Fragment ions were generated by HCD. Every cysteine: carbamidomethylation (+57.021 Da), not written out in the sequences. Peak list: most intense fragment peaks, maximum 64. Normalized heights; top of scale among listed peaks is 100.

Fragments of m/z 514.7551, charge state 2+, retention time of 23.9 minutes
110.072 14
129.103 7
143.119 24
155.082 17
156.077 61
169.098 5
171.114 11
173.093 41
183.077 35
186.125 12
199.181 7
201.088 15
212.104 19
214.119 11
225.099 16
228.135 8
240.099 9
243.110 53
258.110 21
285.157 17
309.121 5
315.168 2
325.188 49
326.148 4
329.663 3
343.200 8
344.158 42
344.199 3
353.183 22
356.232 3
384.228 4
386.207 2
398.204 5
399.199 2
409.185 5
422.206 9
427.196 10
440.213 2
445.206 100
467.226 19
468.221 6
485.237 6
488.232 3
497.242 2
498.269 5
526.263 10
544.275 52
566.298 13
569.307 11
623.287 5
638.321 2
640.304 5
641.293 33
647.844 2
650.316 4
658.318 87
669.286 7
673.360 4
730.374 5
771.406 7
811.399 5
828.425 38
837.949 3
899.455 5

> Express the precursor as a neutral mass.
By the relation M = (m/z − 1.00728) × 2, M is 1027.496 Da.

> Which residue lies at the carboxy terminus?
The residue is histidine (H).

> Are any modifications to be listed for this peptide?
None.

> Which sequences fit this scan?
EAGLNVTTSH
Posterior probability: 0.99

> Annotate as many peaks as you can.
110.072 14 immonium H
129.103 7 ?
143.119 24 internal GL-CO
155.082 17 ?
156.077 61 y1
169.098 5 ?
171.114 11 internal GL
173.093 41 a2
183.077 35 b2-H2O
186.125 12 internal NV-CO
199.181 7 ?
201.088 15 b2
212.104 19 ?
214.119 11 internal NV
225.099 16 y2-H2O
228.135 8 internal LN
240.099 9 b3-H2O
243.110 53 y2
258.110 21 b3
285.157 17 internal GLN
309.121 5 ?
315.168 2 internal NVT
325.188 49 ?
326.148 4 y3-H2O
329.663 3 y6^2+
343.200 8 ?
344.158 42 y3
344.199 3 ?
353.183 22 b4-H2O
356.232 3 ?
384.228 4 internal GLNV
386.207 2 y7^2+
398.204 5 ?
399.199 2 ?
409.185 5 ?
422.206 9 ?
427.196 10 y4-H2O
440.213 2 ?
445.206 100 y4
467.226 19 b5-H2O
468.221 6 ?
485.237 6 b5
488.232 3 ?
497.242 2 ?
498.269 5 ?
526.263 10 y5-H2O
544.275 52 y5
566.298 13 b6-H2O
569.307 11 ?
623.287 5 ?
638.321 2 ?
640.304 5 y6-H2O
641.293 33 y6-NH3
647.844 2 ?
650.316 4 ?
658.318 87 y6
669.286 7 ?
673.360 4 ?
730.374 5 ?
771.406 7 y7
811.399 5 y8-NH3
828.425 38 y8
837.949 3 ?
899.455 5 y9

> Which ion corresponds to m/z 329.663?
m/z 329.663 is due to y6^2+, that is, the last 6 residues (NVTTSH), charge 2+.

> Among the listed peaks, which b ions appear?
b2, b3 and b5.

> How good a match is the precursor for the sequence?
Theoretical m/z 514.7540; mass error +2.1 ppm.

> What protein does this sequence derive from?
D-3-phosphoglycerate dehydrogenase (PHGDH, O43175), residues 399 to 408.